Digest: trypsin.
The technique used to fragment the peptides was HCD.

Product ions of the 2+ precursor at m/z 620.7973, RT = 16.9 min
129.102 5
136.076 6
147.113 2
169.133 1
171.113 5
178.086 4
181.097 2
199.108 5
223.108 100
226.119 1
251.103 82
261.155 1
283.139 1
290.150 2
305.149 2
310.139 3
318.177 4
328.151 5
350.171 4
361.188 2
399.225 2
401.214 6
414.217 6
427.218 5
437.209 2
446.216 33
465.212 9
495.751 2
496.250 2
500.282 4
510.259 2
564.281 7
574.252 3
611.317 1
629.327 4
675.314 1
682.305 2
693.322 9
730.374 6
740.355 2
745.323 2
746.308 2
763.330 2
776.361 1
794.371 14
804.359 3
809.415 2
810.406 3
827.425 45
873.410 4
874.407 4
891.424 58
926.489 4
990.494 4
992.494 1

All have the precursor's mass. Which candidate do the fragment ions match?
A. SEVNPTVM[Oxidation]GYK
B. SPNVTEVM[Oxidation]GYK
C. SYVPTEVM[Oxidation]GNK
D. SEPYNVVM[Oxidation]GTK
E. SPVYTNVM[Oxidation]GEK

SYVPTEVM[Oxidation]GNK, labeled C.

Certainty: 0.99
Annotation:
| m/z | ion |
|---|---|
| 147.113 | y1 |
| 261.155 | y2 |
| 318.177 | y3 |
| 465.212 | y4 |
| 564.281 | y5 |
| 693.322 | y6 |
| 794.371 | y7 |
| 891.424 | y8 |
| 446.216 | y8^2+ |
| 990.494 | y9 |
| 495.751 | y9^2+ |
| 251.103 | b2 |
| 350.171 | b3 |
| 129.102 | y1-H2O |
| 401.214 | y4-CH4SO |
| 500.282 | y5-CH4SO |
| 629.327 | y6-CH4SO |
| 675.314 | y6-H2O |
| 730.374 | y7-CH4SO |
| 776.361 | y7-H2O |
| 827.425 | y8-CH4SO |
| 873.410 | y8-H2O |
| 414.217 | y8-CH4SO^2+ |
| 437.209 | y8-H2O^2+ |
| 926.489 | y9-CH4SO |
| 223.108 | a2 |
| 171.113 | internal PT-CO |
| 181.097 | internal PT-H2O |
| 199.108 | internal PT |
| 310.139 | internal PTE-H2O |
| 328.151 | internal PTE |
| 427.218 | internal VPTE |
| 574.252 | internal PTEVM[Oxidation] |
| 136.076 | imm(Y) |
| 496.250 | y9^2+ iso1 |
| 874.407 | y8-H2O iso1 |